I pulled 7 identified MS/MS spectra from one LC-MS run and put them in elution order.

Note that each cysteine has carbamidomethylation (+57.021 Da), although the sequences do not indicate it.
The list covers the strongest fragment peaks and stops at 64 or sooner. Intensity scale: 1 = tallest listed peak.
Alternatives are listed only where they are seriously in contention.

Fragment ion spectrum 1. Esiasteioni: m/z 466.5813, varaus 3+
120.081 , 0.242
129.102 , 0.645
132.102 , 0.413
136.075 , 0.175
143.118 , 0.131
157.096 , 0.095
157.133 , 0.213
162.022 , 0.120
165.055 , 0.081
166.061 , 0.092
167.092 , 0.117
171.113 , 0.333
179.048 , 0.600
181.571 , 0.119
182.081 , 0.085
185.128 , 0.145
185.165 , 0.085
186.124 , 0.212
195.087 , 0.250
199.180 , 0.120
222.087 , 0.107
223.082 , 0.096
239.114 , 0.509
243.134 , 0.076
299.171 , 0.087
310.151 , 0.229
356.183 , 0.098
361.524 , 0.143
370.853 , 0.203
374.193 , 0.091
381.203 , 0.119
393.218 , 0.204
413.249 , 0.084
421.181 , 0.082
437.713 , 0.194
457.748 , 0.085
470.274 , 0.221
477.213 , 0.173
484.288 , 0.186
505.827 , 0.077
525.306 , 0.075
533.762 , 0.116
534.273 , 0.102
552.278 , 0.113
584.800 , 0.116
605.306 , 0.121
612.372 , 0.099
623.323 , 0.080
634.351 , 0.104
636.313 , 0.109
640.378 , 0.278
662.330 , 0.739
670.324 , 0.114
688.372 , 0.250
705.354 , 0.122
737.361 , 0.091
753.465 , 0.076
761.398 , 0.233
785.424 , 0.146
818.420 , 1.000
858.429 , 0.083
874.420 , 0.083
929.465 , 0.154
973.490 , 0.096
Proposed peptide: THALEANHVHGVL
Confidence in the match: 99%
Modifications: none
Share of listed intensity explained: 17%
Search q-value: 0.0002
Precursor neutral mass: 1396.722 Da
Fragment assignments: 132.102 = y(1), 239.114 = b(2), 310.151 = b(3), 552.278 = b(5), 623.323 = b(6), 737.361 = b(7), 874.420 = b(8), 437.713 = b(8)++, 973.490 = b(9), 534.273 = b(5)-H2O, 605.306 = b(6)-H2O

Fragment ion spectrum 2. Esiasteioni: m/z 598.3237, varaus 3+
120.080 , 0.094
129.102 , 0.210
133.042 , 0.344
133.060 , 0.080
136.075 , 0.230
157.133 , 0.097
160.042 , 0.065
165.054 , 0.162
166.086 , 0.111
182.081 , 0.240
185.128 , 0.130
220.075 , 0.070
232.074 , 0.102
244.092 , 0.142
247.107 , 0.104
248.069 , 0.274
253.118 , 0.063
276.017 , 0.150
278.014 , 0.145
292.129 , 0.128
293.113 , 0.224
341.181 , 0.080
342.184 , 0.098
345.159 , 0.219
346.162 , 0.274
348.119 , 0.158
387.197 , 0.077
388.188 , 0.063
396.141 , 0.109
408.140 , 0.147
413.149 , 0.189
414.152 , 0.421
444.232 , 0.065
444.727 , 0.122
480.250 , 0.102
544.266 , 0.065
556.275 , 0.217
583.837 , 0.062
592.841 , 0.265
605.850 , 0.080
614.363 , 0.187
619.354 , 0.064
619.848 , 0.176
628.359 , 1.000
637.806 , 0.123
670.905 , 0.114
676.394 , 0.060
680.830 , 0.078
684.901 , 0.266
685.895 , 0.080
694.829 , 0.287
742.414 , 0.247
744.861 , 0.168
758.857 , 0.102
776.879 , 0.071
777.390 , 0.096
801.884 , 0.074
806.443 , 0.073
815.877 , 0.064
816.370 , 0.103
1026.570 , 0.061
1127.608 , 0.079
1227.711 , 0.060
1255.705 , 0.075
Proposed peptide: KTGVKRAEISNAIDQY
Confidence in the match: 90%
Modifications: none
Share of listed intensity explained: 34%
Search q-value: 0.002
Precursor neutral mass: 1791.949 Da
Fragment assignments: 182.081 = y(1), 592.841 = b(11)++, 1255.705 = b(12), 628.359 = b(12)++, 684.901 = b(13)++, 742.414 = b(14)++, 806.443 = b(15)++, 292.129 = y(2)-H2O, 293.113 = y(2)-NH3, 408.140 = y(3)-NH3, 583.837 = b(11)-H2O++, 619.354 = b(12)-H2O++, 619.848 = b(12)-NH3++, 676.394 = b(13)-NH3++, 1227.711 = a(12), 136.075 = Y immonium

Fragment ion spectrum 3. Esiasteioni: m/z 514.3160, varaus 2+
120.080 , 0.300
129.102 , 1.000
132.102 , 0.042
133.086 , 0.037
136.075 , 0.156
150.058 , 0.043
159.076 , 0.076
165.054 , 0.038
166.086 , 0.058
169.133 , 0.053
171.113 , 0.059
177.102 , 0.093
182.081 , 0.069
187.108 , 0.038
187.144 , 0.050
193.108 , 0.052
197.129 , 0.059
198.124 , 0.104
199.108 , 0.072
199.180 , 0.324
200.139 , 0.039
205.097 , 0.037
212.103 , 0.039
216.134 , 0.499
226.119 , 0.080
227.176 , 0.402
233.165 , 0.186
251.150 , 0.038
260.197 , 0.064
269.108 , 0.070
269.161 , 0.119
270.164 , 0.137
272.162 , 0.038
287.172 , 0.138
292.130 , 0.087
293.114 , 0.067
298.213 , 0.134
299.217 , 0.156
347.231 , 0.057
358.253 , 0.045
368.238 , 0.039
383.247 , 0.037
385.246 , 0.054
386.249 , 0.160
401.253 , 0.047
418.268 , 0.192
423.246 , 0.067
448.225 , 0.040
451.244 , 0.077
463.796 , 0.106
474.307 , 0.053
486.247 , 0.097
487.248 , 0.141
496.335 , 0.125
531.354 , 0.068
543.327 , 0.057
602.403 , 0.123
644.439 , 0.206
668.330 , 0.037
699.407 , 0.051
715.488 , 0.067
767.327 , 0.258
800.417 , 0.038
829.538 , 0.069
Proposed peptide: TPNIKVSRL
Confidence in the match: 90%
Modifications: none
Share of listed intensity explained: 8%
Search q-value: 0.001
Precursor neutral mass: 1026.617 Da
Fragment assignments: 132.102 = y(1), 474.307 = y(4), 602.403 = y(5), 715.488 = y(6), 829.538 = y(7), 463.796 = y(8)++, 199.108 = b(2), 171.113 = a(2)

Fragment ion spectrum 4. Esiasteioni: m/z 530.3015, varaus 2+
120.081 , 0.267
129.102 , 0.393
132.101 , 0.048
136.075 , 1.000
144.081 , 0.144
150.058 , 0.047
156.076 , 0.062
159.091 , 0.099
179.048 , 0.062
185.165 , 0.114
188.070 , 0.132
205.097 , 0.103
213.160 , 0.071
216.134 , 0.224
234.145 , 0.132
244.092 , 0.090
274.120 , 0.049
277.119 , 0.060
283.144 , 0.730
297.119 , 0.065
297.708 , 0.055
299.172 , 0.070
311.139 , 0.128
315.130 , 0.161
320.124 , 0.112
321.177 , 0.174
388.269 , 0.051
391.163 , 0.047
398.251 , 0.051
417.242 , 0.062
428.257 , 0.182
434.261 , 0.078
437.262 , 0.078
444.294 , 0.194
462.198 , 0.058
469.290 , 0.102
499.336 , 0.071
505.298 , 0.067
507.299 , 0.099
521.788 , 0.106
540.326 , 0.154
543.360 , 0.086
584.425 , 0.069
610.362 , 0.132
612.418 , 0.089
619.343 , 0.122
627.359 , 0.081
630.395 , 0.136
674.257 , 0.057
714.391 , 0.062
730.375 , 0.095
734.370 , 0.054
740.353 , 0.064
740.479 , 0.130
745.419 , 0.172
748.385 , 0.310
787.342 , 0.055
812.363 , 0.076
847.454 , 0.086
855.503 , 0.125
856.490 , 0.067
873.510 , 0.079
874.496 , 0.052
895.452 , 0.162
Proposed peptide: LRTKIQDW
Confidence in the match: 90%
Modifications: none
Share of listed intensity explained: 14%
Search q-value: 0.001
Precursor neutral mass: 1058.588 Da
Fragment assignments: 205.097 = y(1), 320.124 = y(2), 499.336 = b(4), 612.418 = b(5), 740.479 = b(6), 855.503 = b(7), 428.257 = b(7)++, 297.708 = b(5)-H2O++, 584.425 = a(5), 521.788 = precursor-NH3++, 159.091 = W immonium

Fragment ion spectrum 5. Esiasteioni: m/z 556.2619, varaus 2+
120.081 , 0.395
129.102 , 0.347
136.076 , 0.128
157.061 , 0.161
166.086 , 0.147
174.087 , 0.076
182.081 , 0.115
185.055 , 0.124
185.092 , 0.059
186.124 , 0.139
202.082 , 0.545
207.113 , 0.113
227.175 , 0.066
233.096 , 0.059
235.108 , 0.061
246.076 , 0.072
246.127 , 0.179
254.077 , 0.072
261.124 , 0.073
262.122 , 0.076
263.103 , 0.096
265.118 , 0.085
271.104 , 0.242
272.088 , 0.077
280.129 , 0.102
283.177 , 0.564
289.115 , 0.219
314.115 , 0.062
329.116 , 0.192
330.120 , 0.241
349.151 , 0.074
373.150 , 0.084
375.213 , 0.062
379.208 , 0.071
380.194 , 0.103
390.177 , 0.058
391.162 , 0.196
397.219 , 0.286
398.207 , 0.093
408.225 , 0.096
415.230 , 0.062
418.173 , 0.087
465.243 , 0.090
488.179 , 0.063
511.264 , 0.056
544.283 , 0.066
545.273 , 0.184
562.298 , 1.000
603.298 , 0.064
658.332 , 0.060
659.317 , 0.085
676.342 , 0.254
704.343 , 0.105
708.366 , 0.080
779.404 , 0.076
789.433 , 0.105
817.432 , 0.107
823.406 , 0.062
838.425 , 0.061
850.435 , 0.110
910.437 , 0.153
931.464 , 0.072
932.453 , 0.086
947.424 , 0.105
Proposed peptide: SNSFNPGKNF
Confidence in the match: 99%
Modifications: none
Share of listed intensity explained: 57%
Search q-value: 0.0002
Precursor neutral mass: 1110.509 Da
Fragment assignments: 166.086 = y(1), 280.129 = y(2), 408.225 = y(3), 465.243 = y(4), 562.298 = y(5), 676.342 = y(6), 823.406 = y(7), 910.437 = y(8), 202.082 = b(2), 289.115 = b(3), 263.103 = y(2)-NH3, 545.273 = y(5)-NH3, 659.317 = y(6)-NH3, 185.055 = b(2)-NH3, 271.104 = b(3)-H2O, 272.088 = b(3)-NH3, 418.173 = b(4)-H2O, 174.087 = a(2), 186.124 = internal-GK, 207.113 = internal-SF-CO, 235.108 = internal-SF, 283.177 = internal-PGK, 349.151 = internal-NSF, 397.219 = internal-NPGK, 120.081 = F immonium

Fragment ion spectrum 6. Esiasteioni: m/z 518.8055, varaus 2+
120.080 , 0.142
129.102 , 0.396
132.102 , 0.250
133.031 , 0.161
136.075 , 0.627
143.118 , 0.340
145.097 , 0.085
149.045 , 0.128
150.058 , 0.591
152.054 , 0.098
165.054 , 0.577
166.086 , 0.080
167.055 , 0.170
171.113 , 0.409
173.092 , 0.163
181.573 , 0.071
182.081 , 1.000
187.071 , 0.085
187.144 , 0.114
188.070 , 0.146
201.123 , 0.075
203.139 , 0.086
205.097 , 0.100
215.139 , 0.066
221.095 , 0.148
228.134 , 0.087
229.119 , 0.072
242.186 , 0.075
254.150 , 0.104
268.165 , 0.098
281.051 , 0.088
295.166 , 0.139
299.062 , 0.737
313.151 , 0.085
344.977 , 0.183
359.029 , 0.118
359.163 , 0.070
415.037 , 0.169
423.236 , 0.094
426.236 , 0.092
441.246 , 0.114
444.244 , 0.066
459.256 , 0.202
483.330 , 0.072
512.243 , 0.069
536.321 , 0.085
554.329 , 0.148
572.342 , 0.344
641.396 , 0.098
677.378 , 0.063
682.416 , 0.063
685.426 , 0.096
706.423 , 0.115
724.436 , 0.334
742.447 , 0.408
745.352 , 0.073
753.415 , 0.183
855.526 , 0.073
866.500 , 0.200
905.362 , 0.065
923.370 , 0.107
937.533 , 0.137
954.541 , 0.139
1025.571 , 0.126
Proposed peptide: VAIKAGTTLY
Confidence in the match: 99%
Modifications: none
Share of listed intensity explained: 34%
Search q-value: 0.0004
Precursor neutral mass: 1035.596 Da
Fragment assignments: 182.081 = y(1), 295.166 = y(2), 753.415 = y(7), 866.500 = y(8), 937.533 = y(9), 171.113 = b(2), 483.330 = b(5), 641.396 = b(7), 742.447 = b(8), 855.526 = b(9), 724.436 = b(8)-H2O, 143.118 = a(2), 136.075 = Y immonium

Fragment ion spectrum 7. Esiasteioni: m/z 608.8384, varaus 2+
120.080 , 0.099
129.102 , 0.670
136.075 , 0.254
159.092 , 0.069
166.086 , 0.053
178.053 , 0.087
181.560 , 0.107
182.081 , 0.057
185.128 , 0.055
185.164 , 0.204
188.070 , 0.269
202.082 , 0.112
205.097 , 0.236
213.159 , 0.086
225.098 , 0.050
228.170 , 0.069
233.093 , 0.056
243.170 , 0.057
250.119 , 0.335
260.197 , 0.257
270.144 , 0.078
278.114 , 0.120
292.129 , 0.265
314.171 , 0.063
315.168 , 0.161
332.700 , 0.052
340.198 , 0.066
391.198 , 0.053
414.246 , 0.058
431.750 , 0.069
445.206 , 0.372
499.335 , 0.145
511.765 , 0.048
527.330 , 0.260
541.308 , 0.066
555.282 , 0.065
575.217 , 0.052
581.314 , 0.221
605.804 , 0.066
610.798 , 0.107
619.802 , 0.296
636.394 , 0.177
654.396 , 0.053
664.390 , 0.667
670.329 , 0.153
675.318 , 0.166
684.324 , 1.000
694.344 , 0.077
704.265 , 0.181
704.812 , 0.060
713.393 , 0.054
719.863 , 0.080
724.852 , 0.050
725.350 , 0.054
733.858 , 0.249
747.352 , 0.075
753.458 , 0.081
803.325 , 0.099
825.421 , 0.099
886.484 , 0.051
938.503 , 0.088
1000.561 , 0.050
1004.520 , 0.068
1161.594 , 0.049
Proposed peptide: LVGGKQAVTASW
Confidence in the match: 90%
Modifications: none
Share of listed intensity explained: 13%
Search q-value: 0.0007
Precursor neutral mass: 1215.662 Da
Fragment assignments: 205.097 = y(1), 292.129 = y(2), 1004.520 = y(10), 213.159 = b(2), 654.396 = b(7), 753.458 = b(8), 636.394 = b(7)-H2O, 185.164 = a(2), 159.092 = W immonium

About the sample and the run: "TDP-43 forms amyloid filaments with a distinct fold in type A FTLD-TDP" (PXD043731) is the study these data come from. Taxonomy: Homo sapiens. Digestion was done with chymotrypsin. Run on Orbitrap Eclipse, fragmented with HCD.